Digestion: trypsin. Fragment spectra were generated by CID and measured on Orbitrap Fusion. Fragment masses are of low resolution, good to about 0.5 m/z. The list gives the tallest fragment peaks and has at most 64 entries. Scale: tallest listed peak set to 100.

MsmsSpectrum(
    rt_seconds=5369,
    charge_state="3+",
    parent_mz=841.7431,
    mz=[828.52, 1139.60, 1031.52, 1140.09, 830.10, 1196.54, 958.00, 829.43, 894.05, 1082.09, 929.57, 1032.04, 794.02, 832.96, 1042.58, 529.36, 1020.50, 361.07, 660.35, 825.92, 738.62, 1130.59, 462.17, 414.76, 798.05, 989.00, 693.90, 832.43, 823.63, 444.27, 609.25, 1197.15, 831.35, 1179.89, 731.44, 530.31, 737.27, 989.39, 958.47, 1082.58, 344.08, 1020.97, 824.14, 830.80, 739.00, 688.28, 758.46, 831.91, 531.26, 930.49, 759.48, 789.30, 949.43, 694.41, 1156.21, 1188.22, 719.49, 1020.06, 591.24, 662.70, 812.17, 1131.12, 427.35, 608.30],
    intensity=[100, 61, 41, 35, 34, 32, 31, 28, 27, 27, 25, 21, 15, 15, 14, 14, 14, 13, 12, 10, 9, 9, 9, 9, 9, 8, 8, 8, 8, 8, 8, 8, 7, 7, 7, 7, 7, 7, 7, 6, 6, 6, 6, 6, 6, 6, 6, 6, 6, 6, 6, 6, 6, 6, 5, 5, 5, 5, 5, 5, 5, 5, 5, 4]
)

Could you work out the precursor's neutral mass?
That works out to 2522.207 Da: (m/z − 1.00728) × 3.

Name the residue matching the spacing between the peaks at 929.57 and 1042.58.
The observed gap, 113.01, agrees with the residue mass of leucine or isoleucine (L/I), 113.08.

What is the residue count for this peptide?
Residues: 23.

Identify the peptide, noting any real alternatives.
MNDTFQEAAESEKLTPATGELLK, probability 99%

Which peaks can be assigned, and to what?
ion	m/z
y6	660.35
y7 +A	731.44
y8 +P	828.52
y8++	414.76
y9 +T	929.57
y10 +L	1042.58
y13++ +SEK	693.90
y14++ +E	758.46
y15++ +A	794.02
y17++ +EA	894.05
y18++ +Q	958.00
y19++ +F	1031.52
y20++ +T	1082.09
y21++ +D	1139.60
y22++ +N	1196.54
b3 +MND	361.07
b4 +T	462.17
b5 +F	609.25
b6 +Q	737.27
b14++	798.05
y21-H2O++	1130.59
b3-NH3	344.08
b5-H2O	591.24
y9 13C	930.49

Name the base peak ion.
Peak m/z 828.52 -> y8: the last 8 residues (PATGELLK), charge 1+.

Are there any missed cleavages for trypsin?
Missed cleavages: 1; C-terminal to K13.

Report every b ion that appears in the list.
b3, b4, b5, b6 and b14.